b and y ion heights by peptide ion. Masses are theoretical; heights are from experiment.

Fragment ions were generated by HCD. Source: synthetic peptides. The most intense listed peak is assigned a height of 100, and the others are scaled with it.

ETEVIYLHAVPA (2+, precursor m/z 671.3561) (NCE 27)
187.108[100] <y2>
231.098[4] <b2>
360.140[6] <b3>
459.209[3] <b4>
770.420[4] <y7>
848.440[4] <b7>
883.504[5] <y8>
985.499[4] <b8>
1056.536[16] <b9>
1111.615[3] <y10>
1155.604[42] <b10>

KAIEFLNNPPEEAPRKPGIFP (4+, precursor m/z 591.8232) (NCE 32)
116.071[46] <y1>
200.139[5] <b2>
263.139[20] <y2>
313.223[8] <b3>
442.266[10] <b4>
446.579[2] <y12^3>
465.756[5] <b8^2>
478.930[25] <y13^3>
491.795[2] <y9^2>
530.297[3] <y5>
556.317[4] <y10^2>
589.334[41] <b5>
612.332[16] <b16^3>
620.838[7] <y11^2>
627.330[3] <b11^2>
669.364[66] <y12^2>
702.419[23] <b6>
717.891[100] <y13^2>
722.385[3] <y19^3>
746.064[5] <y20^3>
774.912[9] <y14^2>
816.461[15] <b7>
831.934[5] <y15^2>
930.504[9] <b8>
982.583[3] <y9>
1337.721[3] <y12>

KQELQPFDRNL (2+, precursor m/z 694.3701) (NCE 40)
246.145[4] <y2>
257.161[24] <b2>
381.201[1] <y6^2>
386.203[11] <b3>
402.246[63] <y3>
517.273[9] <y4>
664.341[9] <y5>
761.394[100] <y6>
889.453[27] <y7>
986.494[1] <b8>
1002.537[27] <y8>
1131.579[32] <y9>
1259.638[14] <y10>

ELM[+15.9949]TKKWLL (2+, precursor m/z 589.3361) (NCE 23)
245.186[50] <y2>
468.273[100] <y7^2>
523.789[100] <b8^2>
933.486[100] <b7>

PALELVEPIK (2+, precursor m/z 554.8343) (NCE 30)
147.113[19] <y1>
169.097[100] <b2>
260.197[3] <y2>
282.181[30] <b3>
357.250[58] <y3>
411.224[29] <b4>
470.789[2] <y8^2>
486.292[17] <y4>
524.308[16] <b5>
585.361[25] <y5>
623.376[10] <b6>
698.445[35] <y6>
752.419[16] <b7>
827.487[48] <y7>
849.472[3] <b8>
940.571[71] <y8>
962.556[3] <b9>
1011.608[43] <y9>

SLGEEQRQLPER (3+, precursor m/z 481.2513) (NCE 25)
201.123[7] <b2>
401.214[2] <y3>
463.762[2] <y7^2>
528.283[3] <y8^2>
592.805[3] <y9^2>
621.315[100] <y10^2>
677.857[2] <y11^2>

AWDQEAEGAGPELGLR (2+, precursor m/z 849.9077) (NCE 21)
175.119[12] <y1>
258.124[19] <b2>
288.203[6] <y2>
345.224[34] <y3>
373.151[12] <b3>
458.309[13] <y4>
501.209[12] <b4>
630.252[26] <b5>
663.836[10] <y13^2>
684.404[32] <y6>
701.289[24] <b6>
721.350[14] <y14^2>
741.425[100] <y7>
812.462[20] <y8>
814.389[4] <y15^2>
830.332[27] <b7>
869.484[80] <y9>
887.353[9] <b8>
958.390[37] <b9>
998.527[43] <y10>
1015.412[12] <b10>
1069.564[44] <y11>
1198.606[22] <y12>
1241.507[4] <b12>
1326.665[7] <y13>
1354.591[8] <b13>
1441.692[14] <y14>
1524.697[5] <b15>